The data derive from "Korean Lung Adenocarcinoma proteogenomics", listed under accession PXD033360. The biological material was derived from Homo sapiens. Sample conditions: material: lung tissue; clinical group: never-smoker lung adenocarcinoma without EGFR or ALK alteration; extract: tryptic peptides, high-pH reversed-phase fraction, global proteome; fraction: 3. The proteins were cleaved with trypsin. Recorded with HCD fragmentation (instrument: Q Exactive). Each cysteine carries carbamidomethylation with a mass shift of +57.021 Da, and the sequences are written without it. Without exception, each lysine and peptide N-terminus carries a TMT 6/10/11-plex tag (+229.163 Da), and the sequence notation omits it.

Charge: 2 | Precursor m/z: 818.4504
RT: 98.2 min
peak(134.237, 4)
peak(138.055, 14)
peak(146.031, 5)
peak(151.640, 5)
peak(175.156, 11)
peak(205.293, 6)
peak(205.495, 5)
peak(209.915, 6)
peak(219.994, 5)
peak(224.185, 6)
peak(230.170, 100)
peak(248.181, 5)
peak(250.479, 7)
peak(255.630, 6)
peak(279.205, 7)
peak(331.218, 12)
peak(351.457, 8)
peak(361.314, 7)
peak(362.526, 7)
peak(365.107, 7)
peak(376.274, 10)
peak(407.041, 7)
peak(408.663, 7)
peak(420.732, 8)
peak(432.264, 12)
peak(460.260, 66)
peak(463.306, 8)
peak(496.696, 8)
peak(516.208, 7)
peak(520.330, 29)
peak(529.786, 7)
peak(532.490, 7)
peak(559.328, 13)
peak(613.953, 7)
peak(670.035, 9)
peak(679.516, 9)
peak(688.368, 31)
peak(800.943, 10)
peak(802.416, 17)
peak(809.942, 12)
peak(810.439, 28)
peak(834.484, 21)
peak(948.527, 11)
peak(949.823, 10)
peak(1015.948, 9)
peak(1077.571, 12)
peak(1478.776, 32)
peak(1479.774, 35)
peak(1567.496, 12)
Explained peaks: 376.274 is y1 +K | 463.306 is y2 +S | 520.330 is y3 +G | 834.484 is y7 | 948.527 is y8 +N | 1077.571 is y9 +E | 331.218 is b1 +T | 460.260 is b2 +E | 559.328 is b3 +V | 688.368 is b4 +E | 802.416 is b5 +N | 432.264 is a2 | 809.942 is precursor-NH3++ | 230.170 is tag ion
Call: TEVENGGSLGSK
Match confidence: 99%
Runners-up: none
Modified residues: only the fixed ones
Calculated monoisotopic mass: 1634.8881 Da
Precursor mass error: -1.1 ppm
Backbone bonds with an ion: 8 of 11
Source protein: Pyruvate kinase PKM (PKM, P14618)
Taxon: Homo sapiens
Measured neutral mass: 1634.886 Da
Peptide ends: one end was not made by the enzyme